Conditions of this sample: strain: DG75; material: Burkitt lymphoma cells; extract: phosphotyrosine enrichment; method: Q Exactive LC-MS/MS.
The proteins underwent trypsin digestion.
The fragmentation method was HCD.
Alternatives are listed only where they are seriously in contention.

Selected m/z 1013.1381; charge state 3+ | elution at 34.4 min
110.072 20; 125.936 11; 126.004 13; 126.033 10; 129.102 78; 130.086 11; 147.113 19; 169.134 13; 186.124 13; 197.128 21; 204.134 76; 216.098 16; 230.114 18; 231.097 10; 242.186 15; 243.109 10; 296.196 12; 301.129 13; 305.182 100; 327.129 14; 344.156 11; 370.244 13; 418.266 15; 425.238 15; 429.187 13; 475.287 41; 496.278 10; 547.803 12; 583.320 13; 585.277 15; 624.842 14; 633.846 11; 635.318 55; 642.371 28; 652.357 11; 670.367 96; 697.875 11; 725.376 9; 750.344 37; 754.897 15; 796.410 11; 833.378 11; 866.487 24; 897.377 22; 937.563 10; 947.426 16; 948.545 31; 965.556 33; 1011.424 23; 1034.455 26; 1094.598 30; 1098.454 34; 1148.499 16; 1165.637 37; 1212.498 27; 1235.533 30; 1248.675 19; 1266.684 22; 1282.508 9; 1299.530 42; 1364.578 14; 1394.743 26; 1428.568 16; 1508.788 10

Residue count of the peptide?
It has 27 residues.

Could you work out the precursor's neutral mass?
3036.392 Da. Working: subtract the proton mass 1.00728 from the m/z, then multiply by 3.

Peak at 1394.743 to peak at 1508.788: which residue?
The observed gap, 114.045, agrees with the residue mass of asparagine (N), 114.043.

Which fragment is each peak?
y1 147.113; y2 204.134; y3 305.182; y4 418.266; y5 475.287; y6 635.318; y7 750.344; y8 897.377; y9 1011.424; y10 1098.454; y11 1212.498; y12 1299.530; y13 1428.568; b2 242.186; b3 370.244; b5 670.367; b7 866.487; b8 965.556; b9 1094.598; b9^2 547.803; b10 1165.637; b10^2 583.320; b11 1266.684; b11^2 633.846; b12 1394.743; b12^2 697.875; b13 1508.788; b13^2 754.897; y1-18 129.102; y1-17 130.086; y2-18 186.124; y8-64 833.378; y9-64 947.426; y10-64 1034.455; y11-64 1148.499; y12-64 1235.533; y12-17 1282.508; y13-64 1364.578; b5-18 652.357; b7-17^2 425.238; b11-18 1248.675; b11-18^2 624.842; b14-18^2 796.410; a5 642.371; a8 937.563; int. PV-28 169.134; int. PV 197.128; int. NT 216.098; int. TQ 230.114; int. TE 231.097; int. QN 243.109; int. PVV 296.196; int. YH 301.129; int. TQN 344.156; int. QYH 429.187; int. PVVEA 496.278; imm(H) 110.072

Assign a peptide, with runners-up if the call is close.
#1 LKQYHPVVEATQNTESNSNM[+15.9949]DC[+57.0215]GLTGK - 0.99

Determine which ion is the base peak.
Assignment for m/z 305.182: y3, i.e. the last 3 residues (TGK), charge 1+.

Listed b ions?
b2, b3, b5, b7, b8, b9, b10, b11, b12 and b13.